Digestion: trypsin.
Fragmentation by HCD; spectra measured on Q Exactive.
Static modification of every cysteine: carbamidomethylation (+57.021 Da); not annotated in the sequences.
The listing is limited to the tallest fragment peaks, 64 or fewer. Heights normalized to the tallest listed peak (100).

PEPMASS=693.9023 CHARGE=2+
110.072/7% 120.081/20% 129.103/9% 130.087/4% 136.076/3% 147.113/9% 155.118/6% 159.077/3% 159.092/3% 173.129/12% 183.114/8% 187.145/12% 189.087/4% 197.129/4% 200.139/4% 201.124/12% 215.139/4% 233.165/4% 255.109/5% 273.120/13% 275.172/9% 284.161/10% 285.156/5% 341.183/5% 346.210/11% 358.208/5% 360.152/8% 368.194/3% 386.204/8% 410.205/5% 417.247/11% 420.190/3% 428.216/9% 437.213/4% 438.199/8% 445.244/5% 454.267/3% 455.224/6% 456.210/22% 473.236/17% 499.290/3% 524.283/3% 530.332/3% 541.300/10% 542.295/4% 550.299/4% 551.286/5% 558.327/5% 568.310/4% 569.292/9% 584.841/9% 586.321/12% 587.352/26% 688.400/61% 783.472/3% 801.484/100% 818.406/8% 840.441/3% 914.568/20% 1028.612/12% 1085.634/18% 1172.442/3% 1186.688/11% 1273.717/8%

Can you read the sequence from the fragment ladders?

A neutral mass of 1385.790 Da follows from the precursor at m/z 693.9023 with charge 2+.

The y ladder begins at 19.018 (water plus a proton) and is read from the C-terminus:
y1 147.113: +128.095 = K
y? 275.172: +128.059 = a gap that could be Q, or A + G
y? 346.210: +71.038 = A
y? 417.247: +71.037 = A
y? 530.332: +113.085 = L/I
y? 587.352: +57.020 = G
y? 688.400: +101.048 = T
y? 801.484: +113.084 = L/I
y? 914.568: +113.084 = L/I
y? 1028.612: +114.044 = N
y? 1085.634: +57.022 = G
y? 1186.688: +101.054 = T
y? 1273.717: +87.029 = S
What is left from the last y ion to MH+: 113.08 = L/I

b series (read from the N-terminus; start 1.007, a proton):
b2 201.124: +200.117 = a gap that could be L/I + S, or T + V
b? 473.236: +272.112 = a gap that this step does not resolve
b? 586.321: +113.085 = L/I

Sequence with mass gaps: LSTGNLLTGLAA{128.059}K. I and L are not distinguished.

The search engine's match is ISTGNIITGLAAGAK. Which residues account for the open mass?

- GA: calculated 128.059, observed 128.059
Calculated mass 1385.788 Da; observed 1385.790 Da.

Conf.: very high, 99%
Interpreted peaks:
147.113 y1
275.172 y3
346.210 y4
417.247 y5
530.332 y6
587.352 y7
688.400 y8
801.484 y9
914.568 y10
1028.612 y11
1085.634 y12
1186.688 y13
1273.717 y14
201.124 b2
473.236 b5
586.321 b6
129.103 y1-H2O
130.087 y1-NH3
200.139 y2-H2O
783.472 y9-H2O
584.841 y13-H2O²⁺
183.114 b2-H2O
284.161 b3-H2O
341.183 b4-H2O
455.224 b5-H2O
456.210 b5-NH3
568.310 b6-H2O
569.292 b6-NH3
840.441 b9-NH3
173.129 a2
445.244 a5
558.327 a6
159.077 int. TG
187.145 int. IT-CO
189.087 int. ST
197.129 int. IT-H2O
215.139 int. IT
255.109 int. TGN-H2O
273.120 int. TGN
285.156 int. GNI
360.152 int. STGN
386.204 int. TGNI